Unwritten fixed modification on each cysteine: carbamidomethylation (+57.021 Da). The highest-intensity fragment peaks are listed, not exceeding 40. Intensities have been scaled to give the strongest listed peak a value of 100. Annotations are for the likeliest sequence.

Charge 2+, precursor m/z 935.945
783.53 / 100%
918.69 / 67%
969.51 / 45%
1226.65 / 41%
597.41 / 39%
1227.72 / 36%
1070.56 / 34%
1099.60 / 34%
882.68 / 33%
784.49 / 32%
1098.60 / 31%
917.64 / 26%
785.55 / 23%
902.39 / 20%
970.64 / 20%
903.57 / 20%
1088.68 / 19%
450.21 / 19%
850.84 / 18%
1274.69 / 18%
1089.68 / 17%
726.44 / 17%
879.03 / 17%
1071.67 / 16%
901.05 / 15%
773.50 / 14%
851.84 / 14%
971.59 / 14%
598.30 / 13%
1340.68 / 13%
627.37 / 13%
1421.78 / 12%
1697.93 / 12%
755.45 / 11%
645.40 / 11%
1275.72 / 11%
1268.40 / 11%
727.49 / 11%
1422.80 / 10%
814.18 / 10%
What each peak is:
450.21,y3
597.41,y4
598.30,y4 iso1
627.37,b6-H2O
645.40,b6
726.44,y5
727.49,y5 iso1
755.45,b7-H2O
773.50,b7
783.53,y6
784.49,y6 iso1
882.68,y7
902.39,b8
969.51,y8
970.64,y8 iso1
1070.56,b10-H2O
1071.67,b10-H2O iso1
1088.68,b10
1098.60,y9
1226.65,y10
1227.72,y10 iso1
1274.69,b12
1275.72,b12 iso1
1421.78,b13
1422.80,b13 iso1
Interpretation: VTDTDIQESVGEFFQR (confidence 0.99)
Modifications: none | Matched intensity: 67% | Bonds covered: 8 of 15 | Measured neutral mass: 1869.875 Da | Residues the ladder does not order: V1-I6, F14-R16

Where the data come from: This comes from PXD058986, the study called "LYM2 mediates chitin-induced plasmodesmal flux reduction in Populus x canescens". The sample analysed here came from Populus tremula x Populus alba. Sample conditions: strain: INRA 717-1B4; material: leaf; extract: chitin bead affinity pull-down, SDS-PAGE gel slice in-gel tryptic digest. The protein sample was treated with trypsin for digestion. Acquisition instrument: LTQ Orbitrap Velos. Fragments were measured at unit resolution, so match them within 0.5 m/z.